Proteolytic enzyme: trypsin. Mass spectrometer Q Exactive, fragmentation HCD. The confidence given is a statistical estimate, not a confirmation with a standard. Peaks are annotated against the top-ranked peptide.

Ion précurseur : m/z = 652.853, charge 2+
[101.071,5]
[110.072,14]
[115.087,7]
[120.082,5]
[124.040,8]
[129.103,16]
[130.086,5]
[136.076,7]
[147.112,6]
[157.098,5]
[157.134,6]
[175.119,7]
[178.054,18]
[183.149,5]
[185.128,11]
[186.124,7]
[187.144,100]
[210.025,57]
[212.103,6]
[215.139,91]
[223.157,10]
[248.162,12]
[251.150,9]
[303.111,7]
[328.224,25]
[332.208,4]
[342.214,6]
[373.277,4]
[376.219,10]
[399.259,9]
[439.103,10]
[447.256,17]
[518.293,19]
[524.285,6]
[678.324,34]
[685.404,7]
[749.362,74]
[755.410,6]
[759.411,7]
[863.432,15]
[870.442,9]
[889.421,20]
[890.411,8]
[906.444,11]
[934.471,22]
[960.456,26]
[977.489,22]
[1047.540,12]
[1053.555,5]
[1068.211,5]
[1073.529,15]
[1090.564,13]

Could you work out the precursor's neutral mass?
1303.691 Da, the result of (m/z minus 1.00728) times 2.

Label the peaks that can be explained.
y1 +K (147.112), y2 +T (248.162), y3 +Q (376.219), y4 +A (447.256), y5 +A (518.293), y6 +C[Carbamidomethyl] (678.324), y7 +A (749.362), y8 +R[Deamidated] (906.444), y9 +A (977.489), y10 +L (1090.564), b2 +TL (215.139), b3 +L (328.224), b4 +A (399.259), y1-H2O (129.103), y1-NH3 (130.086), y8-NH3 (889.421), y9-NH3 (960.456), y10-NH3 (1073.529), a2 (187.144), int(LA-CO) (157.134), int(LA) (185.128), int(AC[Carbamidomethyl]A) (303.111), int(LAR[Deamidated]) (342.214), immonium Q (101.071)

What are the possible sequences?
1) TLLAR[Deamidated]AC[Carbamidomethyl]AAQTK (90%)

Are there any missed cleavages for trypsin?
The peptide contains none.

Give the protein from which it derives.
26S proteasome regulatory subunit 6A (PSMC3, P17980), residues 234 to 245.